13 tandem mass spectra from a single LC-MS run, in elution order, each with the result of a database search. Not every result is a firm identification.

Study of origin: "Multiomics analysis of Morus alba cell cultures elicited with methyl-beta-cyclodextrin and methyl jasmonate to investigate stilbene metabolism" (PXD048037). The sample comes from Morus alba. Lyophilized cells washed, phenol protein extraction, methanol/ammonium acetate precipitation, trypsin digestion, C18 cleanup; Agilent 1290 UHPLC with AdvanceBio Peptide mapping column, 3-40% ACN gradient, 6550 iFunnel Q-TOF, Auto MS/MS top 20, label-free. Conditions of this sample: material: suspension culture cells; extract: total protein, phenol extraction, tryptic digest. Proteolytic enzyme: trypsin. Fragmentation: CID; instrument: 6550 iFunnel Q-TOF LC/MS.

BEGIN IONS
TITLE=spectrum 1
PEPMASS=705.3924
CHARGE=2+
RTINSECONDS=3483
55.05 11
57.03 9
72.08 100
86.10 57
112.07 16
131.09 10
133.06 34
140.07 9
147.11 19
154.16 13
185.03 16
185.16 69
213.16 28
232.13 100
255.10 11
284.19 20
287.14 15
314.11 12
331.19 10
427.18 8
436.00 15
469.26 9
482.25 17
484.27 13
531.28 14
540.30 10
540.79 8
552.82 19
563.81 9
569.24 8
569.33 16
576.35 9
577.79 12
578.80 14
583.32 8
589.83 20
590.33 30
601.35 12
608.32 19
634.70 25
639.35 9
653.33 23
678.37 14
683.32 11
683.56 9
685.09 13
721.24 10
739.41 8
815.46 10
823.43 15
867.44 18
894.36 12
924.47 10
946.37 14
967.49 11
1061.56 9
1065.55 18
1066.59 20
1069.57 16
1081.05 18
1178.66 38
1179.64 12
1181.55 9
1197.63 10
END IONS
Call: VIAGPGDKPMIVVN 0.60
Peak assignments:
133.06  y1
232.13  y2
331.19  y3
1069.57  y10
1197.63  y12
213.16  b2
284.19  b3
540.30  b11(2+)
1178.66  b12
589.83  b12(2+)
639.35  b13(2+)
1179.64  y12-H2O
1061.56  b11-H2O
531.28  b11-H2O(2+)
185.16  a2
72.08  Imm-V
86.10  Imm-L/I

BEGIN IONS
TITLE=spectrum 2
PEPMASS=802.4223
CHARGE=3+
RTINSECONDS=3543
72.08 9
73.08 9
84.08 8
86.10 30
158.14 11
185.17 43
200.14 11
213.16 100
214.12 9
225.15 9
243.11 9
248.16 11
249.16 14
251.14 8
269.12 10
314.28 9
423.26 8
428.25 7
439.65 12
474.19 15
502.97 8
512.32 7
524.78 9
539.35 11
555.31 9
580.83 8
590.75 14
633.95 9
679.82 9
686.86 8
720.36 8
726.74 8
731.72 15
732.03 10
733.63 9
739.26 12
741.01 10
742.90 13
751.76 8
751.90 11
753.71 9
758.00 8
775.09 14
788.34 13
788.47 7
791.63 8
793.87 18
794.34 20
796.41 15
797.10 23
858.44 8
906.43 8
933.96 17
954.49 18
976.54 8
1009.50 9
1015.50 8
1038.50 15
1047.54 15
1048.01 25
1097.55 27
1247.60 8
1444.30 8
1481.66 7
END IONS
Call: VLVNIEQQSPDIAQGVHGHLTK and a sodium ion in place of a proton (+21.982 Da), position not fixed by the fragments 0.40
Peak assignments:
248.16  y2
976.54  y9
580.83  y11(2+)
686.86  y13(2+)
858.44  y16(2+)
933.96  y17(2+)
1047.54  y19(2+)
213.16  b2
539.35  b5
954.49  b18(2+)
1038.50  y19-H2O(2+)
185.17  a2
796.41  precursor-H2O(3+)
72.08  Imm-V
84.08  Imm-K-NH3
86.10  Imm-L/I

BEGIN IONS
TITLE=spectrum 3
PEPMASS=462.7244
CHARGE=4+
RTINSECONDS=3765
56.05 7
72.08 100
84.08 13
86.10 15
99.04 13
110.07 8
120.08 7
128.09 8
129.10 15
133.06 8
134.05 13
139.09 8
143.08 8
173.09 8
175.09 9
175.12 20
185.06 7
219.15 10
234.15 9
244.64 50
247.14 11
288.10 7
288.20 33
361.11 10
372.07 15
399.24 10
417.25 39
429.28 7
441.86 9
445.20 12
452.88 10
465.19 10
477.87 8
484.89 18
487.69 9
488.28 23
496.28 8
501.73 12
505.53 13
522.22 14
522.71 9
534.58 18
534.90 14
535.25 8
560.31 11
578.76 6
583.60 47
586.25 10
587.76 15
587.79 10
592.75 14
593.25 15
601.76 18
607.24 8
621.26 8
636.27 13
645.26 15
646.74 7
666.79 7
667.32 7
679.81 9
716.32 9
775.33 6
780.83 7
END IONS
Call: VFDKDQNGFISAAELR, carrying a potassium ion in place of a proton (+37.956 Da) at an undetermined site 0.40
Peak assignments:
288.20  y2
417.25  y3
488.28  y4
244.64  y4(2+)
679.81  y12(2+)
534.58  y14(3+)
583.60  y15(3+)
247.14  b2
601.76  b10(2+)
716.32  b13(2+)
780.83  b14(2+)
399.24  y3-H2O
593.25  b10-NH3(2+)
636.27  b11-H2O(2+)
219.15  a2
143.08  internal AA
72.08  Imm-V
84.08  Imm-K-NH3
86.10  Imm-L/I
120.08  Imm-F

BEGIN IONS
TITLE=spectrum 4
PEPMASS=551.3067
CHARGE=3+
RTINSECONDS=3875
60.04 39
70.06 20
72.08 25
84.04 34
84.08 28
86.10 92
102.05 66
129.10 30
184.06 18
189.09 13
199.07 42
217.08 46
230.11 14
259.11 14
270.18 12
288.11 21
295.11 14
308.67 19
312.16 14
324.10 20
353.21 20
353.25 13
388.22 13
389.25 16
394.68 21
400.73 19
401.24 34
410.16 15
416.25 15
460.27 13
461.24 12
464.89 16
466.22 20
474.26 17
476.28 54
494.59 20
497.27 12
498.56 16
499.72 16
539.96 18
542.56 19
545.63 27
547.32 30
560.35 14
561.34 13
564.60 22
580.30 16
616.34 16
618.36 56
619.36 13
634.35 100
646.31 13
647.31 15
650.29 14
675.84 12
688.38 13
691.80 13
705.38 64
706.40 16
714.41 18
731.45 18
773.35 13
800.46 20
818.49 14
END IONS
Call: [+43.0058]-IKYIGLSEASASTIR 0.65; alternatively IK[+43.0058]YIGLSEASASTIR 0.10
Too few site-determining ions to place the modification firmly.
Peak assignments, taking the likeliest candidate:
389.25  y3
476.28  y4
547.32  y5
634.35  y6
705.38  y7
461.24  y9(2+)
561.34  b4
618.36  b5
731.45  b6
818.49  b7
474.26  b8(2+)
616.34  y6-H2O
308.67  y6-H2O(2+)
688.38  y7-NH3
675.84  y13-NH3(2+)
714.41  b6-NH3
800.46  b7-H2O
580.30  b11-NH3(2+)
545.63  precursor-NH3(3+)
189.09  internal ST
199.07  internal SE-H2O
217.08  internal SE
60.04  Imm-S
86.10  Imm-L/I

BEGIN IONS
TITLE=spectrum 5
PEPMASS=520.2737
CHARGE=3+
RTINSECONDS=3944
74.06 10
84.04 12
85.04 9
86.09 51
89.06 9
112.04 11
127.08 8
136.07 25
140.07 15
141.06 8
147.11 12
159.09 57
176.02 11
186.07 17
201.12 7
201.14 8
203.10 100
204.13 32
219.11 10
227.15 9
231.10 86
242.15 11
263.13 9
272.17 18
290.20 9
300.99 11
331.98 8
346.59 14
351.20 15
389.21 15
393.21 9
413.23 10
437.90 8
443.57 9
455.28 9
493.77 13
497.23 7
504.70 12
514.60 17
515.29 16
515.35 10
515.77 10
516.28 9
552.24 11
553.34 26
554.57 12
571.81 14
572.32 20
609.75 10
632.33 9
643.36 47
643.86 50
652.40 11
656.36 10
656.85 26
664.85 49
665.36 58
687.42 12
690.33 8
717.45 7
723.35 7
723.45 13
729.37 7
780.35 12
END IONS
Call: TEWLDGK[+43.0058]HVVFGK 0.65
Peak assignments:
147.11  y1
74.06  y1(2+)
204.13  y2
351.20  y3
515.29  y9(2+)
571.81  y10(2+)
664.85  y11(2+)
443.57  y11(3+)
729.37  y12(2+)
231.10  b2
497.23  b8-NH3(2+)
203.10  a2
514.60  precursor-NH3(3+)
86.09  Imm-L/I
159.09  Imm-W

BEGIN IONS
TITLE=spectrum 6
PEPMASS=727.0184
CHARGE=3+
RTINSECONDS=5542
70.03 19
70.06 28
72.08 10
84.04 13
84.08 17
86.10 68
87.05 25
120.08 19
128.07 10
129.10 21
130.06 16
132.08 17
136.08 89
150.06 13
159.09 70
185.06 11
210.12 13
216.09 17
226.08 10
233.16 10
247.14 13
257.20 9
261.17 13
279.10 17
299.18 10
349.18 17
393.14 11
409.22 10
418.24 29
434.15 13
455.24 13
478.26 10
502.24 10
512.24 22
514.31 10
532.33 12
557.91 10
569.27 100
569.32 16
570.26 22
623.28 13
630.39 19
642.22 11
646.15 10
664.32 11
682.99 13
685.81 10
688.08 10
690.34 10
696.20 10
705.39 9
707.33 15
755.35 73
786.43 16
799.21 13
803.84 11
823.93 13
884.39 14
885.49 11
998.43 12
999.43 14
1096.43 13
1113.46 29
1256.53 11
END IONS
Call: FVK[+43.0058]LVSWYDNEWGYSSR 0.90
Calculated monoisotopic mass: 2178.0171 Da; Share of listed intensity explained: 52%; Order taken from the database: F1-V2, L4-V5, S6-Y8, S15-R17
Peak assignments:
349.18  y3
512.24  y4
569.27  y5
755.35  y6
884.39  y7
998.43  y8
1113.46  y9
247.14  b2
418.24  b3
630.39  b5
1096.43  y9-NH3
514.31  b4-NH3
885.49  b7-H2O
72.08  Imm-V
84.04  Imm-E-H2O
86.10  Imm-L/I
120.08  Imm-F
136.08  Imm-Y
159.09  Imm-W
999.43  y8 isotope

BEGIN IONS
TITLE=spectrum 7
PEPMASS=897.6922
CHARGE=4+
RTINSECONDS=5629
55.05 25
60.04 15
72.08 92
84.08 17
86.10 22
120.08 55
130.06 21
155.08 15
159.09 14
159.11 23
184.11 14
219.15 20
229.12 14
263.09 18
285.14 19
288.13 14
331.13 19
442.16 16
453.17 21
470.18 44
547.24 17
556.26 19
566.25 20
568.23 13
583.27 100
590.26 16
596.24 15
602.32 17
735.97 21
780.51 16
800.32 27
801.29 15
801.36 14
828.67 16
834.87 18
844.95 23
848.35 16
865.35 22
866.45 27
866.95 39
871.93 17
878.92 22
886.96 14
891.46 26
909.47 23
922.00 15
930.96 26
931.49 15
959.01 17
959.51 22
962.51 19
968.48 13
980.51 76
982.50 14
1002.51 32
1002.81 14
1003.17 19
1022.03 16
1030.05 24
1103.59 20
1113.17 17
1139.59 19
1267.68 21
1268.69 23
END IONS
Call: NPEEIPWGESGADFVVESTGVFTDKDKAAAHLK[+43.0058] 0.35
Peak assignments:
866.45  y16(2+)
930.96  y17(2+)
980.51  y18(2+)
1030.05  y19(2+)
1103.59  y20(2+)
1002.51  y28(3+)
470.18  b4
583.27  b5
1002.81  b28(3+)
566.25  b5-NH3
184.11  a2
331.13  internal GESG
72.08  Imm-V
86.10  Imm-L/I
120.08  Imm-F
159.09  Imm-W

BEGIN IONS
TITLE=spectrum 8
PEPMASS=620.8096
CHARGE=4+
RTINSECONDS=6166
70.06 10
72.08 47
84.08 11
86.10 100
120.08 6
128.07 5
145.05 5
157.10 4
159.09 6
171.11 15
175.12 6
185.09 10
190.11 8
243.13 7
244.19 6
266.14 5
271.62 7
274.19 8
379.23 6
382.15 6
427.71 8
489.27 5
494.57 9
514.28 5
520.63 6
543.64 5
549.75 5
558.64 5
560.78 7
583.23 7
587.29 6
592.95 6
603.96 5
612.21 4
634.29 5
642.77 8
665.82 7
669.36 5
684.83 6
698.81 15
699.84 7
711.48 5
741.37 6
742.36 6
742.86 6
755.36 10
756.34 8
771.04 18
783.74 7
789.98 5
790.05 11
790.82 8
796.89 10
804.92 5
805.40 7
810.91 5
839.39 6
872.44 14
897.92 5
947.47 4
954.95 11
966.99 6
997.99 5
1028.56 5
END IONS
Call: LGSEVTVVEFAPEIVPSLDGEVR and a calcium ion in place of two protons (+37.947 Da), position not fixed by the fragments 0.40
Peak assignments:
175.12  y1
274.19  y2
872.44  y8
897.92  y16(2+)
947.47  y17(2+)
997.99  y18(2+)
171.11  b2
587.29  b6
427.71  y8-H2O(2+)
839.39  y15-H2O(2+)
70.06  Imm-P
72.08  Imm-V
86.10  Imm-L/I
120.08  Imm-F

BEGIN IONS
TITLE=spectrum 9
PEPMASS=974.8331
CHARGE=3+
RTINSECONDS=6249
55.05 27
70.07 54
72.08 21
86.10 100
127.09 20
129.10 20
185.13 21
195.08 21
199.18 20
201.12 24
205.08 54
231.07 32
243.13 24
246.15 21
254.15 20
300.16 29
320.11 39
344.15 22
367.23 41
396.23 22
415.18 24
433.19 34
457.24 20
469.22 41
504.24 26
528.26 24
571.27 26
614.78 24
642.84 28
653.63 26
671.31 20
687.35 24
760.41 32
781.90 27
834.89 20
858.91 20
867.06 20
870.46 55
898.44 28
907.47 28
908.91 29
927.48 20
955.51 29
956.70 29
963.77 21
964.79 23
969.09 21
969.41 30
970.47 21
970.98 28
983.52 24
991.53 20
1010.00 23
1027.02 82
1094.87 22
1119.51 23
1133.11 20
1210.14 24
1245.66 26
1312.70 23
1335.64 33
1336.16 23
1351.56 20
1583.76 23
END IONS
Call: MSHISTGGGASLELLEGK[+43.0058]QLPGVLALDDA 0.40
Peak assignments:
205.08  y2
320.11  y3
433.19  y4
504.24  y5
870.46  y9
983.52  y10
469.22  b4
614.78  b13(2+)
1583.76  b16
970.47  b19(2+)
1027.02  b20(2+)
1210.14  b24(2+)
1245.66  b25(2+)
415.18  y4-H2O
254.15  internal PGV
367.23  internal LPGV
70.07  Imm-P
72.08  Imm-V
86.10  Imm-L/I
970.98  b19(2+) isotope

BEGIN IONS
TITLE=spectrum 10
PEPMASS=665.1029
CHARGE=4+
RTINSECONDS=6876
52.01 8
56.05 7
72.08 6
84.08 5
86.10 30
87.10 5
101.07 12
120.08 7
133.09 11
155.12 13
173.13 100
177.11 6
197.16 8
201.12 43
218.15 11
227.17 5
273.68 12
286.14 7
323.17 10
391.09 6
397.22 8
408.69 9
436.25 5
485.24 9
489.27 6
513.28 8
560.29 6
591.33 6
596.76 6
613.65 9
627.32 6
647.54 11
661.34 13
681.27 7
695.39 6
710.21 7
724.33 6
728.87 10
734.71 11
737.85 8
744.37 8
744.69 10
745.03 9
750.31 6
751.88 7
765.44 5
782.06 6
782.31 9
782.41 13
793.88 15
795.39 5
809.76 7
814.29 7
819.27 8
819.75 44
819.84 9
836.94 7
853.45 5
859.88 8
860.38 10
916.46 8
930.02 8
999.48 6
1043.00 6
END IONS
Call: none found

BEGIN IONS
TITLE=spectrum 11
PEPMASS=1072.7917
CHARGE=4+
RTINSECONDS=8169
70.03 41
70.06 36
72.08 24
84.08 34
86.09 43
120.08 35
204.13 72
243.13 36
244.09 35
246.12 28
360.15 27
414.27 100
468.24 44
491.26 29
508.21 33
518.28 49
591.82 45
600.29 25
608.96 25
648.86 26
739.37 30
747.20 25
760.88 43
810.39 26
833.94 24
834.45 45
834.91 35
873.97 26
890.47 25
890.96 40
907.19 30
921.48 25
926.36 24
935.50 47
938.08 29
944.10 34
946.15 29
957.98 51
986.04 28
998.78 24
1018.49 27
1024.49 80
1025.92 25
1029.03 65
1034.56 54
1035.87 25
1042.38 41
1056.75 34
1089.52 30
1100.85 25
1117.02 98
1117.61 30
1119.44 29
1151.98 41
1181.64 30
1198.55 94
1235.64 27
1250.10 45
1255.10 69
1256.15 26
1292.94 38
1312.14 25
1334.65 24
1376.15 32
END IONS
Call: AAIRDPDPVVFLENELLYGESFPVSAEALDSSFC[+57.0215]LPIGK and a sodium ion in place of a proton (+21.982 Da), position not fixed by the fragments 0.40
Peak assignments:
204.13  y2
414.27  y4
834.45  y7
921.48  y8
1117.02  y21(2+)
1198.55  y22(2+)
1255.10  y23(2+)
1376.15  y25(2+)
739.37  b7
935.50  b9
468.24  b9(2+)
1034.56  b10
1181.64  b11
833.94  b15(2+)
890.47  b16(2+)
760.88  b14-NH3(2+)
70.06  Imm-P
72.08  Imm-V
86.09  Imm-L/I
120.08  Imm-F

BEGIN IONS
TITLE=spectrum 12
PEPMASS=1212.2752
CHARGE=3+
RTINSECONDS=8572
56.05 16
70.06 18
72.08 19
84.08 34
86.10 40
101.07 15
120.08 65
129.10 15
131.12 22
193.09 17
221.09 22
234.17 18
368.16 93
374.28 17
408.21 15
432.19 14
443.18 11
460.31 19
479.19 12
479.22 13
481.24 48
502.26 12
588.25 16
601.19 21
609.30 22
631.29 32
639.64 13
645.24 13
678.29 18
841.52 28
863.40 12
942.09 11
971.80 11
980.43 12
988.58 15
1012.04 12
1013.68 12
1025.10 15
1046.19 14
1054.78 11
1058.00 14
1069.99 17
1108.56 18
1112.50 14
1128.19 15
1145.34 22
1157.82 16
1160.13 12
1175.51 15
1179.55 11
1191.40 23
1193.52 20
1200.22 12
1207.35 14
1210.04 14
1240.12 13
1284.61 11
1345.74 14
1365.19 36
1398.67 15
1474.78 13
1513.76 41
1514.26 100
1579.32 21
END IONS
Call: GYFIQPTVFSNVQDDMLIAQDEIFGPVQSILK + a sodium ion in place of a proton (+21.982 Da) (site open) 0.40
Peak assignments:
460.31  y4
841.52  y8
988.58  y9
1345.74  y12
1365.19  y24(2+)
1513.76  y27(2+)
221.09  b2
368.16  b3
481.24  b4
609.30  b5
129.10  y1-H2O
193.09  a2
70.06  Imm-P
72.08  Imm-V
84.08  Imm-K-NH3
86.10  Imm-L/I
101.07  Imm-Q
120.08  Imm-F
1514.26  y27(2+) isotope

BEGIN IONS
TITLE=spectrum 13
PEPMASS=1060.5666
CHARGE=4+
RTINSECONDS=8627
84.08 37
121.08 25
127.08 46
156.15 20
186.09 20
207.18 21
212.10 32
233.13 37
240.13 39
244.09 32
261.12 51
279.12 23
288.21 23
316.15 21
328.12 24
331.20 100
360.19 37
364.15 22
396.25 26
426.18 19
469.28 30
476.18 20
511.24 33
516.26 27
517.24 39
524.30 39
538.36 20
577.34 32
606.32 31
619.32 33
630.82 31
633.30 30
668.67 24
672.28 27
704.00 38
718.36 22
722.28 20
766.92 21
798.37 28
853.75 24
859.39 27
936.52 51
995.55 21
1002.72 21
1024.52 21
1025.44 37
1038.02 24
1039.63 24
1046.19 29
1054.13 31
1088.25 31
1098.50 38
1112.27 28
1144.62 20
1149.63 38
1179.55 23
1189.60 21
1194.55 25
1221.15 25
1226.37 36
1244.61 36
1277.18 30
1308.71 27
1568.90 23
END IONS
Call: GISEFVVMAADTEPREILLHLPLLAEDKNVPYVFVPSK picked at isotope +2 0.45; alternatively GISEFVVMAADTEPREILLHLPLLAEDKN[+0.9840]VPYVFVPSK picked at isotope +1 0.10
The 1 Da shift has two readings: isotope or deamidation.
Peak assignments, taking the likeliest candidate:
331.20  y3
577.34  y5
936.52  y8
1149.63  y10